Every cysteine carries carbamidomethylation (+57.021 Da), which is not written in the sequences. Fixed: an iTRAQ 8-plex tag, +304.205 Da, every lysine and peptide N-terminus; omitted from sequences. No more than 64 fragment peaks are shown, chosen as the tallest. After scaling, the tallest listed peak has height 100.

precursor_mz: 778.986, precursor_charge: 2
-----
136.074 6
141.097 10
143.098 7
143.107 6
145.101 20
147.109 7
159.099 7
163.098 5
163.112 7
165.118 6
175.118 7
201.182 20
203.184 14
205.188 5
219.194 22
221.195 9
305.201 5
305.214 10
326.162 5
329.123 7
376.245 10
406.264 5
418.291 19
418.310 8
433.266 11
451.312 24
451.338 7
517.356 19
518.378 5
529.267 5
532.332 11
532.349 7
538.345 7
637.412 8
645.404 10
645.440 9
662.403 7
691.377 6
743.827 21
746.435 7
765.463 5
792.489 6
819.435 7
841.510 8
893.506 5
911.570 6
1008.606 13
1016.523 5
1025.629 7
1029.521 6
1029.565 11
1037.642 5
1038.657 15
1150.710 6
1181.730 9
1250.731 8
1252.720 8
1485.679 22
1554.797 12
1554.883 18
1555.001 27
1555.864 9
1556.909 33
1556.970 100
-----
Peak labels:
  451.31 y1+
  538.35 y2+
  637.41 y3+
  765.46 y4+
  1025.63 y6+
  1181.73 y8+
  376.25 b1+
  433.27 b2+
  532.33 b3+
  645.40 b4+
  792.49 b5+
  1008.61 y6-NH3+
Peptide call: AGVIFQVSK
Confidence: good
Mods: only the fixed ones; Formula: C58[13C]14H121N17[15N]2O18; Monoisotopic mass: 1555.9547 Da; Matched intensity: 16%; Stretches of unproven order: none

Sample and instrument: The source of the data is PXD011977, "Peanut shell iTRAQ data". The sample under study is from Arachis hypogaea. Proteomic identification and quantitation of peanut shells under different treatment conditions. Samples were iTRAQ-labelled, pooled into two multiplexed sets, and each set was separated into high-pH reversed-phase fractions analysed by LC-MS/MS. Conditions of this sample: run type: fraction series; material: shell; extract: high-pH reversed-phase peptide fraction; itraq channels: mixed treatment conditions. Proteolysis was carried out with trypsin. For these measurements the instrument was TripleTOF 5600.